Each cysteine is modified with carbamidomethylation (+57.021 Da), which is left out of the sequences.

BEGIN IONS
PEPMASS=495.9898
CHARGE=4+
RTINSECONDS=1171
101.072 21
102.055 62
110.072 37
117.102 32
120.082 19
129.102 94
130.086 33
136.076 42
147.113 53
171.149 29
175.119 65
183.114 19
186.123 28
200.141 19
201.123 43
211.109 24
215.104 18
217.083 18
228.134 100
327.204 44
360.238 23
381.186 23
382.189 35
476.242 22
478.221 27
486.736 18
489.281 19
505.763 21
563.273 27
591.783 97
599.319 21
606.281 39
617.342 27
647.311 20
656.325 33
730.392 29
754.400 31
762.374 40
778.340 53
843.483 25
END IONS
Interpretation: VQVVDEEGDQQHQEGKR (prob. 0.99)
Modified residues: none
Formula: C80H129N27O32
Theoretical neutral mass: 1979.9297 Da
Precursor mass error: +0.2 ppm
Matched intensity: 53%
Species: Homo sapiens
Neutral mass: 1979.930 Da
Ions assigned:
immonium Q: 101.072
immonium E: 102.055
immonium H: 110.072
y1: 175.119
internal GK: 186.123
a2: 200.141
b2-17: 211.109
internal VD: 215.104
b2: 228.134
b3: 327.204
y3: 360.238
y4: 489.281
y8(2+): 505.763
y9(2+): 563.273
y10(2+): 591.783
y5-18: 599.319
y5: 617.342
y11-18(2+): 647.311
y6: 754.400
y13(2+): 778.340

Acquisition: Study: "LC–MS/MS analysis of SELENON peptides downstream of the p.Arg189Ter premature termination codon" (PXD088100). The sample under study is from Homo sapiens. Sample details: strain: HEK293; material: cultured cells; genotype: expressing SELENON R189* nonsense variant (FLAG-tagged); treatment: sodium selenite; dose: 1 µM; extract: whole-cell lysate, gel-separated. Digestion was done with trypsin. Fragment spectra were generated by HCD and measured on Q Exactive.